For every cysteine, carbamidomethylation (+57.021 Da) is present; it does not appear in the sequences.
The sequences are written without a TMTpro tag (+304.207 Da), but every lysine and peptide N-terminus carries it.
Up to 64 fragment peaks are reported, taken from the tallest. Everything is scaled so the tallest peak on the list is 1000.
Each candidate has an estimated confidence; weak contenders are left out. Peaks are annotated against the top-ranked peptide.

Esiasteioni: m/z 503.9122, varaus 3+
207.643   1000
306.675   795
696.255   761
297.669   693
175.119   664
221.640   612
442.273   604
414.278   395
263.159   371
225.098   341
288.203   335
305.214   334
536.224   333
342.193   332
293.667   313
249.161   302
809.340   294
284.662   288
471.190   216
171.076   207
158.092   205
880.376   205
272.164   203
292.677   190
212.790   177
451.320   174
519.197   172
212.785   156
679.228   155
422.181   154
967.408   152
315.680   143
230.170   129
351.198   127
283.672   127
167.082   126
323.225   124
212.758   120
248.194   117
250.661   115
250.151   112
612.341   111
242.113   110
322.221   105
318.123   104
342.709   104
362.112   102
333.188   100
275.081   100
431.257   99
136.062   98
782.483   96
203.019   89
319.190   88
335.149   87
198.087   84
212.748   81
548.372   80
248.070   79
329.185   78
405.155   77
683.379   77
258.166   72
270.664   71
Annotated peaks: 158.09 (y(1)-NH3), 175.12 (y(1)), 221.64 (b(1)++), 248.07 (int. SC), 263.16 (b(2)-H2O++), 272.16 (b(2)++), 275.08 (int. CN), 305.21 (whole tag), 306.68 (b(3)-H2O++), 315.68 (b(3)++), 318.12 (y(2)-NH3), 335.15 (y(2)), 342.19 (b(4)-H2O++), 351.20 (b(4)++), 362.11 (int. CNS), 405.16 (y(3)-NH3), 414.28 (a(1)), 422.18 (y(3)), 442.27 (b(1)), 519.20 (y(4)-NH3), 536.22 (y(4)), 612.34 (b(3)-H2O), 679.23 (y(5)-NH3), 683.38 (b(4)-H2O), 696.26 (y(5)), 809.34 (y(6)), 880.38 (y(7)), 967.41 (y(8))
Peptide call: HTSALCNSCR (99%)
Calculated mass: 1508.7149 Da
Precursor error: -0.1 ppm
Matched intensity: 54%
Protein's organism: Mus musculus
Precursor neutral mass: 1508.715 Da

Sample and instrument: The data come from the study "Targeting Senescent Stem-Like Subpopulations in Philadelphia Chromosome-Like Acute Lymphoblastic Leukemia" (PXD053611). Origin (species): Mus musculus. Conditions of this sample: run type: fraction series; material: leukemia cells from xenograft; health: CRLF2-rearranged Ph-like B-cell acute lymphoblastic leukemia; treatment: ruxolitinib in vivo; extract: TiO2 phosphopeptide enrichment; mixed channels: ruxolitinib 0, 3, 7, 28, 56 days in two xenograft models; fraction: 15. Proteolysis was carried out with trypsin. Acquired on Q Exactive HF with HCD.